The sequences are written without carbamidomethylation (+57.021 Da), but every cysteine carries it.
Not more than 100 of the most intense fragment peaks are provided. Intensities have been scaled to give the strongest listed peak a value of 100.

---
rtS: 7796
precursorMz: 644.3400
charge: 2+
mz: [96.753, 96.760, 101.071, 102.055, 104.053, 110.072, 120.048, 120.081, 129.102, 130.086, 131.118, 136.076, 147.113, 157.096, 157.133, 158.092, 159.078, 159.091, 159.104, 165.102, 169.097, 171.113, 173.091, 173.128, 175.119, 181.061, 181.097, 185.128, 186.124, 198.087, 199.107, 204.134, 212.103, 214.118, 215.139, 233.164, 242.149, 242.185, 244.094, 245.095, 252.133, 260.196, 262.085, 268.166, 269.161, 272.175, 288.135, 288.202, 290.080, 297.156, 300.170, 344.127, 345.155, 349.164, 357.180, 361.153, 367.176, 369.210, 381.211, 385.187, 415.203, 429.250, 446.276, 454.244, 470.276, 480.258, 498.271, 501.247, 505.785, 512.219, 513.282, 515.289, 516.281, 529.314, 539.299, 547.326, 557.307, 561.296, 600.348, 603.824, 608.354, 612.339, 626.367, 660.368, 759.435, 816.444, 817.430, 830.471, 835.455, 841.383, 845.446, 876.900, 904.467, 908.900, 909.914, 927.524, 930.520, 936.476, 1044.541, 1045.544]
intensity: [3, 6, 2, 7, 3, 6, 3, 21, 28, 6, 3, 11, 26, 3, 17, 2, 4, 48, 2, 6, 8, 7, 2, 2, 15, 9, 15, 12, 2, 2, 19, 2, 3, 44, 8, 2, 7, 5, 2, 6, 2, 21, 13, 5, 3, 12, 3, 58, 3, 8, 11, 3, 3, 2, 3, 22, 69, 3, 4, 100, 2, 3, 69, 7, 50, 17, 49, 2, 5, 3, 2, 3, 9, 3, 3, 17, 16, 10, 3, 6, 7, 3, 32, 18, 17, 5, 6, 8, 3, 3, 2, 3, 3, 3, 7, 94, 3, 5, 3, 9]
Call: VNM[Oxidation]PAVVSADLR, high
Modifications: oxidation on M3; Elemental formula: C54H94N16O18S; Precursor mass error: +0.1 ppm; Explained intensity: 26%; Bond coverage: 8 of 11; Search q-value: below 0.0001; Measured neutral mass: 1286.665 Da
Interpreted peaks: 104.053 -> imm. M | 158.092 -> y1-NH3 | 175.119 -> y1 | 186.124 -> a2 | 214.118 -> b2 | 268.166 -> int(PAV) | 288.202 -> y2 | 297.156 -> b3-CH4SO | 344.127 -> b3-NH3 | 361.153 -> b3 | 415.203 -> int(M[Oxidation]PAV) | 512.219 -> b5-NH3 | 561.296 -> y5 | 612.339 -> precursor-CH4SO(2+) | 660.368 -> y6 | 759.435 -> y7 | 830.471 -> y8 | 927.524 -> y9 | 936.476 -> b10-CH4SO

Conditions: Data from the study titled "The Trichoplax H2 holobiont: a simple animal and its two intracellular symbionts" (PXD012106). The sample analysed here came from Trichoplax sp. H2. Protein cleavage by trypsin. Spectra from Q Exactive, fragmentation method HCD.